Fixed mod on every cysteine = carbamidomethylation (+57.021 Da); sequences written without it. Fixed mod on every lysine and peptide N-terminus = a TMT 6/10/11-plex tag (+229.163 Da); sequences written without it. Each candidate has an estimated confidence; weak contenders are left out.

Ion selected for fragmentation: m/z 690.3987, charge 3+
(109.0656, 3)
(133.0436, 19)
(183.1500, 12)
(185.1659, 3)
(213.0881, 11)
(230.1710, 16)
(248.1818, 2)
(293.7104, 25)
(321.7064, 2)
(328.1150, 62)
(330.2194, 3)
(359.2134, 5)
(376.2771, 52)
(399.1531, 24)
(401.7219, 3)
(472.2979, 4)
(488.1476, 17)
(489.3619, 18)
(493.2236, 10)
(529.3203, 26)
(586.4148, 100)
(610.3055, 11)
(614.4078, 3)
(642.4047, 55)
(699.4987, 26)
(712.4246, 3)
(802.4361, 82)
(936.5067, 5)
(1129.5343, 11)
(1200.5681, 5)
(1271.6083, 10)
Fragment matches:
376.2771 → y1+
489.3619 → y2+
586.4148 → y3+
293.7104 → y3++
699.4987 → y4+
359.2134 → b1+
472.2979 → b2+
529.3203 → b3+
642.4047 → b4+
802.4361 → b5+
1129.5343 → b8+
1271.6083 → b10+
614.4078 → a4+
213.0881 → PD internal
328.1150 → PDD internal
399.1531 → PDDA internal
488.1476 → CPDD internal
133.0436 → immonium C(cam)
230.1710 → whole tag
Proposed peptide: ELGICPDDAAVIPIK (secure)
Theoretical neutral mass: 2068.1644 Da
Cleavages seen: 11 of 14
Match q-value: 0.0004
Order not shown by the fragments: P6-D8

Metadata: Proteins were proteolysed with trypsin. Tandem mass spectra were obtained on Q Exactive HF.